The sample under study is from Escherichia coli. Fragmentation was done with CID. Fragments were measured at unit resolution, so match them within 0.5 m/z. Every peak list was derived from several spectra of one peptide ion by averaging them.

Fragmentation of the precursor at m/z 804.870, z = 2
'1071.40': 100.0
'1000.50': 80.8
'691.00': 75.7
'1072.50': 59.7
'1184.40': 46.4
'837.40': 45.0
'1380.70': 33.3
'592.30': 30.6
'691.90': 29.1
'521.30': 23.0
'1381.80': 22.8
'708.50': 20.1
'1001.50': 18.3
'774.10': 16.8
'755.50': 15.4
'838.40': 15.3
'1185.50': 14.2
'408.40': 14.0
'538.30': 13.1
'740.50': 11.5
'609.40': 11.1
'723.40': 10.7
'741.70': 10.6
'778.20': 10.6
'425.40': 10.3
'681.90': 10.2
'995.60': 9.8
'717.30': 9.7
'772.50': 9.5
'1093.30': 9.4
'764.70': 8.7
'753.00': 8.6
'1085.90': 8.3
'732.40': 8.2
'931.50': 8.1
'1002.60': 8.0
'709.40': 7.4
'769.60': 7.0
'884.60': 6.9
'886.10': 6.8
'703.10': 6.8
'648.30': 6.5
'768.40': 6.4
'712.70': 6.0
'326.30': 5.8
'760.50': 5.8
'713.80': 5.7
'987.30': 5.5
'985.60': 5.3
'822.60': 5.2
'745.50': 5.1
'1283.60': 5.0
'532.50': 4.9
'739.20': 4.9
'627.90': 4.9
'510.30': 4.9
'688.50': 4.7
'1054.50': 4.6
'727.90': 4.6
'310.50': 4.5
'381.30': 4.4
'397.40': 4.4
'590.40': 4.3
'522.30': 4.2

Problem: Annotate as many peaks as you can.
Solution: 708.50: y6, 837.40: y7, 1000.50: y8, 1071.40: y9, 1184.40: y10, 1283.60: y11, 1380.70: y12, 691.00: y12 2+, 326.30: b3, 425.40: b4, 538.30: b5, 609.40: b6, 772.50: b7, 1054.50: y9-NH3, 681.90: y12-H2O 2+, 408.40: b4-NH3, 521.30: b5-NH3, 592.30: b6-NH3, 755.50: b7-NH3, 884.60: b8-NH3, 397.40: a4, 510.30: a5, 522.30: b5-NH3 isotope, 709.40: y6 isotope, 838.40: y7 isotope, 1001.50: y8 isotope, 1072.50: y9 isotope, 1185.50: y10 isotope, 1381.80: y12 isotope

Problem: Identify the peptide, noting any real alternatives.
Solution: NNPVIAYEDDCVTR - near certain

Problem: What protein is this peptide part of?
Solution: Ethanolamine ammonia-lyase large subunit (eutB, P0AEJ6), residues 61 to 74.

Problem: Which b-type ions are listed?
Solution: b3, b4, b5, b6 and b7.

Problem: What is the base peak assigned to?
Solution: m/z: 1071.40 | Ion: y9 | Description: the last 9 residues (AYEDDCVTR), charge 1+